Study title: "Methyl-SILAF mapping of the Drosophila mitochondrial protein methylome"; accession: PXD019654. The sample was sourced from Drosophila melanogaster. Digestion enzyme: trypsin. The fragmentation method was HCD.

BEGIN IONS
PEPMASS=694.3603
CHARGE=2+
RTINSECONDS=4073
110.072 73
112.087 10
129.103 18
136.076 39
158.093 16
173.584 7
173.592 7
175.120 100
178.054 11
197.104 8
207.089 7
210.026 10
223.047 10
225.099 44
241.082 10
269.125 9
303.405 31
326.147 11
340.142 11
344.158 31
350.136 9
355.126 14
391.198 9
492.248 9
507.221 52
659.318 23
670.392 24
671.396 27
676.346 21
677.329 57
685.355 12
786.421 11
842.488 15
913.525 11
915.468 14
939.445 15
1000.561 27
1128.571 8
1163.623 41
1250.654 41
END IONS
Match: HSYSAGLQLQQR
Reliability: 0.99
Modifications: none; Calculated mass: 1386.7004 Da; Precursor mass error: +4.1 ppm; Explained intensity: 49%; Protein: Putative lipoyltransferase 2, mitochondrial (Lipt2, Q9VN27); Protein positions: 16-27; Order not fixed by the main ion series: G6-Q11
Fragment matches: 110.072 [immonium H] | 112.087 [immonium R-NH3] | 136.076 [immonium Y] | 158.093 [y1-NH3] | 175.120 [y1] | 197.104 [a2] | 207.089 [b2-H2O] | 225.099 [b2] | 685.355 [parent-H2O++] | 842.488 [y7] | 913.525 [y8] | 1000.561 [y9] | 1163.623 [y10] | 1250.654 [y11]